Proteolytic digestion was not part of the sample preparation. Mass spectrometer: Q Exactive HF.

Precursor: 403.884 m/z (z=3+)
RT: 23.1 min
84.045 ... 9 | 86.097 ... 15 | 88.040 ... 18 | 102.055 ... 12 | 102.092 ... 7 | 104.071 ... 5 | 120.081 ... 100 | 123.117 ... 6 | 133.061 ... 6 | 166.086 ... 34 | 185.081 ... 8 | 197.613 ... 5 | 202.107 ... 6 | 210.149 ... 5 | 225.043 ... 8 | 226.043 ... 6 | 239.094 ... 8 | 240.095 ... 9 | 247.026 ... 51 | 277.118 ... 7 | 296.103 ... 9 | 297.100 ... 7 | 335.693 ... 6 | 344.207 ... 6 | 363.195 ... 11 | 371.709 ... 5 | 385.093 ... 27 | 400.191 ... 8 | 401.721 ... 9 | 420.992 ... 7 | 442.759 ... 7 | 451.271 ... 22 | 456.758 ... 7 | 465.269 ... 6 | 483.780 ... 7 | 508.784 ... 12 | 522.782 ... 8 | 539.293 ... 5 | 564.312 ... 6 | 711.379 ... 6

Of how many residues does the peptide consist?
Number of residues: 9.

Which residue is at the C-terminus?
F, phenylalanine.

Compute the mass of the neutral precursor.
Using (m/z − 1.00728) × 3, the mass is 1208.630 Da.

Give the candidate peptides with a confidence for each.
DQRVFRLEF
Est. probability: 99%

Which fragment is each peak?
84.045 -> immonium E-18; 86.097 -> immonium L/I; 88.040 -> a1; 102.055 -> immonium E; 120.081 -> immonium F; 166.086 -> y1; 277.118 -> y2-18; 400.191 -> b3; 401.721 -> b6^2; 483.780 -> y7^2; 522.782 -> b8^2; 539.293 -> y8-17^2; 564.312 -> y4; 711.379 -> y5

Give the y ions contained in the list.
y1, y4, y5 and y7.

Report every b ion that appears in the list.
b3, b6 and b8.

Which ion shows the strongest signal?
m/z 120.081 is due to immonium F, that is, the immonium ion of phenylalanine.